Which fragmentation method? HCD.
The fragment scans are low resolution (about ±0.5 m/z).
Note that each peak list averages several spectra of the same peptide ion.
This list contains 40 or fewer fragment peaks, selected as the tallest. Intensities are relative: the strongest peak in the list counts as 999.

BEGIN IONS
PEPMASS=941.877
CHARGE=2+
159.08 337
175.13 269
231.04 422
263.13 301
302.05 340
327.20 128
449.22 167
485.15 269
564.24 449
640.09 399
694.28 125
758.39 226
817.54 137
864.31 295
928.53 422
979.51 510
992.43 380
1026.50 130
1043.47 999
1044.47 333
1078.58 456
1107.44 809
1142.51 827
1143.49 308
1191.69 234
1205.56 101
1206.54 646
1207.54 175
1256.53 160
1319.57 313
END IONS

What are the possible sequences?
DDADFLVDSM[+15.9949]DYAM[+15.9949]SR
Confidence: 0.99
Alternative assignments: n/a

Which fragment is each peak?
175.13 y1, 231.04 b2, 302.05 b3, 564.24 b5, 758.39 y6 or b7-H2O, 992.43 y8, 1107.44 y9, 1206.54 y10, 1207.54 y10 isotope, 1319.57 y11

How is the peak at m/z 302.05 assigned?
The peak at m/z 302.05 comes from b3, that is, the first 3 residues (DDA), charge 1+.

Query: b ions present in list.
b2, b3 and b5.

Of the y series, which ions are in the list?
y1, y8, y9, y10 and y11.